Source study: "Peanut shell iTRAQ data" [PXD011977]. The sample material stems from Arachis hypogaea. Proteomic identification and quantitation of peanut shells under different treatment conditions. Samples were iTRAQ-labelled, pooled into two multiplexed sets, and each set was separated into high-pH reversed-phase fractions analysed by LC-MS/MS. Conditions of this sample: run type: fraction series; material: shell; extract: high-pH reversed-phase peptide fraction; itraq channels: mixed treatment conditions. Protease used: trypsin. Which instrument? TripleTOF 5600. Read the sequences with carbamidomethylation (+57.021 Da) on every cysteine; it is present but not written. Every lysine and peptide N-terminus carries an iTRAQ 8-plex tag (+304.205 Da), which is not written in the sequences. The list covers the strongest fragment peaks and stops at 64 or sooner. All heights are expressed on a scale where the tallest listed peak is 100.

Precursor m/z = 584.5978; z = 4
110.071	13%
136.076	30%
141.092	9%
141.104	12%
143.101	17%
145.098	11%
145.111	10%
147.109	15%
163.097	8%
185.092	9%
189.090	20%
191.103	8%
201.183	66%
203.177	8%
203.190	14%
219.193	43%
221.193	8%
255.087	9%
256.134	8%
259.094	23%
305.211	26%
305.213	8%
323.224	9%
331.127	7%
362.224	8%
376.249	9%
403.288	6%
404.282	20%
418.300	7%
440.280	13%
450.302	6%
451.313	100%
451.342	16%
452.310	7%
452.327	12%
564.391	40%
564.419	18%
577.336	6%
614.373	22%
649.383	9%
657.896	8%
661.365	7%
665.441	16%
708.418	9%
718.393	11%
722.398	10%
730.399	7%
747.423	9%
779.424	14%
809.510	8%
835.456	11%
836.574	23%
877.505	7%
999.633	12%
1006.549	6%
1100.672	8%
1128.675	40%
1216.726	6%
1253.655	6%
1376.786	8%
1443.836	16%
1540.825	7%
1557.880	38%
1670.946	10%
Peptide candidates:
#1 VKYEVSENLTLK | 0.99
Mods: only the fixed ones
Theoretical neutral mass: 2334.3927 Da
Backbone bonds with an ion: 11 of 11
Protein: Mitochondrial import receptor subunit TOM40-1 (Ahy_B03g062440, A0A444ZU48)
Protein's organism: Arachis hypogaea
Observed mass: 2334.362 Da
Residues whose order the peaks leave open: none
Fragment annotation: 451.31 y1 | 564.39 y2 | 665.44 y3 | 404.28 b1 | 836.57 b2 | 999.63 b3 | 1128.68 b4 | 614.37 b5(2+) | 657.90 b6(2+) | 1443.84 b7 | 722.40 b7(2+) | 1557.88 b8 | 779.42 b8(2+) | 1670.95 b9 | 649.38 b6-NH3(2+) | 1540.83 b8-NH3 | 877.51 b10-H2O(2+) | 136.08 imm. Y | 305.21 cleaved tag